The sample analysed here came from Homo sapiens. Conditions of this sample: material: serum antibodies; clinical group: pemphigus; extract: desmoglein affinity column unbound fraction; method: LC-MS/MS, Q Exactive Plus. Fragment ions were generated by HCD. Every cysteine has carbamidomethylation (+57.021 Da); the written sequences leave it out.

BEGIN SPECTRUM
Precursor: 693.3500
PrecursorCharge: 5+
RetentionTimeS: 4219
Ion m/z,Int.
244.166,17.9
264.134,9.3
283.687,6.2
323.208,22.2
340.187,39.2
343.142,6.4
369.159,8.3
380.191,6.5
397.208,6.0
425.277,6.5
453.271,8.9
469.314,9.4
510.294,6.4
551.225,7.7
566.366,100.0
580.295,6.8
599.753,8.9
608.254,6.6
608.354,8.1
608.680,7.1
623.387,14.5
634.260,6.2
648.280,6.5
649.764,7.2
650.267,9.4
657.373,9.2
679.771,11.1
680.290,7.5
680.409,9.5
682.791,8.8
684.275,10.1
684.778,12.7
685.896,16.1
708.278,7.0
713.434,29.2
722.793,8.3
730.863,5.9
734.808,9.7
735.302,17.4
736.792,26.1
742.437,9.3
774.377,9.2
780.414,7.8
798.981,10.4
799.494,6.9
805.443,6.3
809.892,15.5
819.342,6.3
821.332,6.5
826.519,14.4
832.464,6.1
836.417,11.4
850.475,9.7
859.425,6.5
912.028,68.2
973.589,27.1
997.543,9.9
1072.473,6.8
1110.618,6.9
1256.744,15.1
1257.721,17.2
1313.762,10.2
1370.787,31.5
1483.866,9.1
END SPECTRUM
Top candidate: KSCDKTHTCPPCPAPELLGGPSVFLFPPKPK
Confidence in the match: 90%
Next best: none in contention
Modified residues: only the fixed ones
Formula: C156H244N40O43S3
Calculated mass: 3461.7298 Da
Cleavages seen: 12 of 30
Neutral mass: 3461.714 Da
Peaks accounted for: {"y2+": 244.166, "y5++": 283.687, "int PPK": 323.208, "int PEL": 340.187, "int PELL": 453.271, "y4+": 469.314, "int PELLG": 510.294, "b9-NH3++": 551.225, "y5+": 566.366, "b10-NH3++": 599.753, "y17+++": 608.354, "b11-NH3++": 648.280, "y13++": 685.896, "y6+": 713.434, "y14++": 742.437, "y15++": 798.981, "y7+": 826.519, "y17++": 912.028, "y8+": 973.589, "y11+": 1256.744, "y12+": 1313.762, "y13+": 1370.787, "y14+": 1483.866}